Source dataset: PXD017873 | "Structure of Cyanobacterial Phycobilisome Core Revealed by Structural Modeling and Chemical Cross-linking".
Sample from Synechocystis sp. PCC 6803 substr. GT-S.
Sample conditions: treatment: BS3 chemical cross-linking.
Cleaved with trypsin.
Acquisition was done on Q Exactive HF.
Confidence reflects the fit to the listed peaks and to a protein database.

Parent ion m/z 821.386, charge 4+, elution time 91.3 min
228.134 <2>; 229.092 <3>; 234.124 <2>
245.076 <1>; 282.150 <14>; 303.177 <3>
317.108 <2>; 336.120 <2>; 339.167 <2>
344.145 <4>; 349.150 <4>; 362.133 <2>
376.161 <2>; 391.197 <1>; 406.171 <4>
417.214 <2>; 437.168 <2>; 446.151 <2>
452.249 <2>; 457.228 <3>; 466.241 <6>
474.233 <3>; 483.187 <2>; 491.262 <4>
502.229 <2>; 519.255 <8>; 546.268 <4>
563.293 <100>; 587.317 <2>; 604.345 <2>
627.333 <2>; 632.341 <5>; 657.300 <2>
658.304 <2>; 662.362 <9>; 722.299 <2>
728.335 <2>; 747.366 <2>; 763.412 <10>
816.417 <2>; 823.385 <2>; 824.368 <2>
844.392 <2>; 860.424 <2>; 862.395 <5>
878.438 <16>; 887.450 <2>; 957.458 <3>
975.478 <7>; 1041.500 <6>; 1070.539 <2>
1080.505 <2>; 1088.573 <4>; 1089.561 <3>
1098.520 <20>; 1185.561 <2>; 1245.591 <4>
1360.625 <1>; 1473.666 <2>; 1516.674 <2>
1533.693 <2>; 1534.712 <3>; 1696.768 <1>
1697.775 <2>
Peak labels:
- 303.177: y2
- 466.241: y3
- 563.293: y4
- 282.150: y4^2
- 662.362: y5
- 763.412: y6
- 878.438: y7
- 1041.500: y8
- 1098.520: y9
- 1245.591: y10
- 1473.666: y12
- 349.150: b3
- 406.171: b4
- 519.255: b5
- 632.341: b6
- 747.366: b7
- 862.395: b8
- 975.478: b9
- 1533.693: b14
- 1696.768: b15
- 546.268: y4-NH3
- 860.424: y7-H2O
- 1080.505: y9-H2O
- 728.335: y12-H2O^2
- 502.229: b5-NH3
- 957.458: b9-H2O
- 1516.674: b14-NH3
- 491.262: a5
- 604.345: a6
- 228.134: internal LN
- 229.092: internal NN
- 245.076: internal DE
- 317.108: internal NSD
- 336.120: internal GYD
- 344.145: internal IDD
- 376.161: internal NNF
- 391.197: internal YLN
- 437.168: internal GYDT
- 446.151: internal NSDE
- 457.228: internal LIDD
- 483.187: internal FGYD
- 1697.775: b15 M+1
Match: GYQGLIDDLLNSDEYLNNFGYDTVPYQR
P(correct): 99%
Alternatives: -
Mods: none; Theoretical neutral mass: 3281.5153 Da; Explained intensity: 86%; Backbone bonds with an ion: 19 of 27; Protein's organism: Synechocystis sp.